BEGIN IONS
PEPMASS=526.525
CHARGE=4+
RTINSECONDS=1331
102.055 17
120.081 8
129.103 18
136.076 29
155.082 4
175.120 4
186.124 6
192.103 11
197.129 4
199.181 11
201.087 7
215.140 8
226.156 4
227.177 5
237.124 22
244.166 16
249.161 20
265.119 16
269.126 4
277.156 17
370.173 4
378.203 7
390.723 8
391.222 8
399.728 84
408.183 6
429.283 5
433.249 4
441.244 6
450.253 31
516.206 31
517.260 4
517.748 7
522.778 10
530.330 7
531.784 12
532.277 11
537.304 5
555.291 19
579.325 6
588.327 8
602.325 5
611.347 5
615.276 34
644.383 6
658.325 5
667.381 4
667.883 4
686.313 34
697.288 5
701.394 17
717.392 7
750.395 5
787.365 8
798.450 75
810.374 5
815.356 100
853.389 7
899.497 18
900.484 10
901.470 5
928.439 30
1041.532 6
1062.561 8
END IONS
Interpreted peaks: 815.36 [b7+], 399.73 [y8++], 798.45 [y8+], 615.28 [b5+], 686.31 [b6+], 516.21 [b4+], 450.25 [y9++], 928.44 [b8+], 136.08 [imm(Y)], 237.12 [int(YT-CO)], 249.16 [int(LY-CO)], 555.29 [int(PGNTGK)], 899.50 [y9+], 129.10 [y1-H2O+], 701.39 [y7+], 277.16 [int(LY)], 102.06 [a1+], 244.17 [y2+], 265.12 [int(YT)], 531.78 [y10++], 199.18 [int(IL-CO)], 522.78 [y10-H2O++], 391.22 [y8-H2O++ iso1], 390.72 [y8-H2O++], 1062.56 [y10+], 787.37 [a7+], 588.33 [y11++], 530.33 [y5+], 201.09 [int(AE)], 378.20 [int(LYT)], 441.24 [y9-H2O++], 1041.53 [b9+], 579.33 [y11-H2O++], 408.18 [b7++], 186.12 [int(GK)], 429.28 [y4+], 227.18 [int(IL)], 370.17 [int(TPGN)], 155.08 [int(PG)], 226.16 [y2-H2O+], 269.13 [b2-NH3+]
Putative peptide: ERDDVAEILYTPGNTGKPK (prob. 98%)
PTMs: none; Chemical formula: C91H147N25O32; Monoisotopic mass: 2102.0644 Da; Explained intensity: 85%; Backbone bonds with an ion: 12 of 18; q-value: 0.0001; Observed mass: 2102.071 Da

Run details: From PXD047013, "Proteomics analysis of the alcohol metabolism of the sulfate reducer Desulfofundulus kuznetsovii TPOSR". The specimen is from Desulfofundulus sp. TPOSR. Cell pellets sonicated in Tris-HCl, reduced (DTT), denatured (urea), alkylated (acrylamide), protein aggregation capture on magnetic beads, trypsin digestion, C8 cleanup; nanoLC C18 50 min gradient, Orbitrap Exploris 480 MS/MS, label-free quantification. Recorded for this sample: strain: TPOSR (DSM 110707); genome: GCF_011393055.1; material: cells; treatment: lactate (20 mM) as electron donor; time: mid-exponential phase. Digest: trypsin. These are HCD spectra acquired on Orbitrap Exploris 480.